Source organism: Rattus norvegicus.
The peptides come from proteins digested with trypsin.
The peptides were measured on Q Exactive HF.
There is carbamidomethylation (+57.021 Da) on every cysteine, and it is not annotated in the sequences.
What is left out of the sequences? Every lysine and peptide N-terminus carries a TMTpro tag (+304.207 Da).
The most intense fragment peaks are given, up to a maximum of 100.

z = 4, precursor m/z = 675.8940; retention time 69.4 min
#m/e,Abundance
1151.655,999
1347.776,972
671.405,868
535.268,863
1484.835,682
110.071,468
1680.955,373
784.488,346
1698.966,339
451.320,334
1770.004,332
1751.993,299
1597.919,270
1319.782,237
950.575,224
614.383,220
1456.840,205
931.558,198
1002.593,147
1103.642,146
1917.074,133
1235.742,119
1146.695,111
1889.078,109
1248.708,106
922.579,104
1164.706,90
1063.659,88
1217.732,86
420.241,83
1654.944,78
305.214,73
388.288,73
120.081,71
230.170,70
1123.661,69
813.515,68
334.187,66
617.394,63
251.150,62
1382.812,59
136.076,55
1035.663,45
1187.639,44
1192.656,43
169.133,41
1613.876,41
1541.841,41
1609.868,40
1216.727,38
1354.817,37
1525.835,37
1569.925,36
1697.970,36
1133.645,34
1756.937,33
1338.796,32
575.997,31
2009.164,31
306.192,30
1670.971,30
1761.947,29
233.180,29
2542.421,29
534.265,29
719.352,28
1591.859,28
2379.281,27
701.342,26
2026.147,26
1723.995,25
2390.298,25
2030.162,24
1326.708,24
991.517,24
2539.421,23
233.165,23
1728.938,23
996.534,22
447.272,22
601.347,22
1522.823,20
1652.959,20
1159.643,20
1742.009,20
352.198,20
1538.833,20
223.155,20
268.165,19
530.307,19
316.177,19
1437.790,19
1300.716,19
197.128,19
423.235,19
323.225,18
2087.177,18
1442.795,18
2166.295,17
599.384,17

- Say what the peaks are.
    451.320 y1 +K
  614.383 y2 +Y
  671.405 y3 +G
  784.488 y4 +L
  931.558 y5 +F
  1002.593 y6 +A
  1103.642 y7 +T
  1216.727 y8 +L
  2166.295 y14
  420.241 b1 +D
  535.268 b2 +D
  719.352 b4 +PS
  1151.655 b5 +K
  1248.708 b6 +P
  1347.776 b7 +V
  1484.835 b8 +H
  1597.919 b9 +L
  1698.966 b10 +T
  1770.004 b11 +A
  1917.074 b12 +F
  2030.162 b13 +L
  2087.177 b14 +G
  701.342 b4-H2O
  1133.645 b5-H2O
  1680.955 b10-H2O
  1751.993 b11-H2O
  1123.661 a5
  1319.782 a7
  1456.840 a8
  1569.925 a9
  1670.971 a10
  1742.009 a11
  1889.078 a12
  169.133 int(PV-CO)
  197.128 int(PV)
  223.155 int(HL-CO)
  251.150 int(HL)
  334.187 int(PVH)
  352.198 int(HLT)
  423.235 int(HLTA)
  447.272 int(PVHL)
  599.384 int(PSK-H2O)
  617.394 int(PSK)
  813.515 int(PSKPV)
  950.575 int(PSKPVH)
  110.071 imm H
  120.081 imm F
  136.076 imm Y
  305.214 intact tag

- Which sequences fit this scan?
  DDPSKPVHLTAFLGYK
Chance of being right: 0.99

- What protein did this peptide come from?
  Large ribosomal subunit protein uL3 (Rpl3, P21531), residues 35 to 50.